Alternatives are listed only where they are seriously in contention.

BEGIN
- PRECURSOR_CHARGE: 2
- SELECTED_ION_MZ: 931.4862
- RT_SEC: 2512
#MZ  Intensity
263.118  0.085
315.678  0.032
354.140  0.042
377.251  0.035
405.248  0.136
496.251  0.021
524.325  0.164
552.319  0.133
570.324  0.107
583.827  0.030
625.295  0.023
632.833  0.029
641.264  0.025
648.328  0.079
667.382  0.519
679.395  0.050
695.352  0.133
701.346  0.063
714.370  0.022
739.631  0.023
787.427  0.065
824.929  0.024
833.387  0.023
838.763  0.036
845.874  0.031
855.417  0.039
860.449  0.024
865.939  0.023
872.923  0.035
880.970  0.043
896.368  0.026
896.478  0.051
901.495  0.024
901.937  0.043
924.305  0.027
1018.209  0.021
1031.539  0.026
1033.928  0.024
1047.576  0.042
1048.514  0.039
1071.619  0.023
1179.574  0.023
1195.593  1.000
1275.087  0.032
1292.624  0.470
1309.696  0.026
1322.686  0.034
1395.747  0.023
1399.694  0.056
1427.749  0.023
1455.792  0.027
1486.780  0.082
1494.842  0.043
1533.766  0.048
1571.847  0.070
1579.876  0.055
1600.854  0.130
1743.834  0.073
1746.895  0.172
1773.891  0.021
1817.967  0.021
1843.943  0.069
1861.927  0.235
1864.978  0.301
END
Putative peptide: FPPPNFPGPPFPPPIFP, medium
Observed mass: 1860.958 Da
Matched peaks: int. PPPI 405.248; int. PGPPF 496.251; int. PPPIF 552.319; y5 570.324; y6 667.382; b10 1048.514; b11 1195.593; b12 1292.624; y12 1309.696; b14 1486.780; b16 1746.895

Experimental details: In terms of species, the sample is from Sus scrofa domesticus. Blinded re-analysis of 12 day-1 wound fluid samples from minipig partial thickness wounds that were infected with Staphylococcus aureus, Pseudomonas aeruginosa, or left uninfected (4 per group), to test whether the peptide extraction and LC-MS/MS peptidomics workflow is reproducible. Sample order was randomized and the key kept secret. The sample: material: wound fluid from dressing; time: 24 hours post infection (day 1); extract: endogenous peptides (30 kDa filtrate). The digest was prepared with trypsin. Data were collected on timsTOF HT.